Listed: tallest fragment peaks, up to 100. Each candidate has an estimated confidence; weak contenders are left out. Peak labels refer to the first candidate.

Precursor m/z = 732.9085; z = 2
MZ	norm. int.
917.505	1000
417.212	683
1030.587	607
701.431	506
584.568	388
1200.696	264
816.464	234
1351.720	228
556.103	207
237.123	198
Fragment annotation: 701.431 y6; 816.464 y7; 917.505 y8; 1030.587 y9; 1200.696 y10; 417.212 b3-H2O; 237.123 a2
Assignment: YTK[Acetyl]LTDAQILTR
Posterior probability: 90%
Molecular formula: C65H109N17O21
Theoretical neutral mass: 1463.7984 Da
Share of listed intensity explained: 81%
Backbone bonds with an ion: 5 of 11
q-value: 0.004
From protein: Replication factor C subunit 2 (RFC2, P35250)
Residues: 190-201
Taxon: Homo sapiens
Order taken from the database: Y1-T2, A7-R12

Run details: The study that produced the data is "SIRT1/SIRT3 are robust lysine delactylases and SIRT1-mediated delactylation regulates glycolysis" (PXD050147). The sample under study is from Homo sapiens. Proteins were subjected to digestion with trypsin. Fragmentation was carried out by HCD, with Q Exactive HF as the instrument.